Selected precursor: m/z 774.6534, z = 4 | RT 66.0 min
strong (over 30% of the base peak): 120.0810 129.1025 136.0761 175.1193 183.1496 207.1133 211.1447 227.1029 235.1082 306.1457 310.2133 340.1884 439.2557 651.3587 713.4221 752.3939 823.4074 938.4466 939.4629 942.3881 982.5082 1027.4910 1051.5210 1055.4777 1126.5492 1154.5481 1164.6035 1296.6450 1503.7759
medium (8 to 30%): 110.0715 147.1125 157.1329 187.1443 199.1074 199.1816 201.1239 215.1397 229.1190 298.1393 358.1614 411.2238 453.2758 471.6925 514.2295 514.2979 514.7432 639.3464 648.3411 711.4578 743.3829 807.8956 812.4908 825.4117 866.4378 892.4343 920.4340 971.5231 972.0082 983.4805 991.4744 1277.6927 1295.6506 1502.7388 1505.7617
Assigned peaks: [(110.0715, "imm H"), (136.0761, "imm Y"), (175.1193, "y1"), (183.1496, "int PI-CO"), (199.1074, "int EP-CO"), (201.1239, "int IS"), (207.1133, "a2"), (211.1447, "int PI"), (227.1029, "int EP"), (229.1190, "int VE"), (235.1082, "b2"), (306.1457, "b3"), (310.2133, "int LVP"), (340.1884, "int PEI"), (439.2557, "int PIVE"), (514.2979, "y4"), (639.3464, "y11^2+"), (651.3587, "y5"), (743.3829, "y13-H2O^2+"), (752.3939, "y13^2+"), (823.4074, "y7"), (920.4340, "y8-H2O"), (942.3881, "b9"), (971.5231, "y17^2+"), (1027.4910, "a10"), (1051.5210, "y9"), (1055.4777, "b10"), (1126.5492, "a11"), (1154.5481, "b11"), (1164.6035, "y10"), (1277.6927, "y11"), (1295.6506, "y23^2+"), (1503.7759, "y13")]
Possible sequences:
- YAAISQDNGLVPIVEPEILLDGDHPIER, carrying a sodium ion in place of a proton (+21.982 Da) at an undetermined site (90%)

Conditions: For digestion, trypsin was used. Precursor fragmentation: HCD.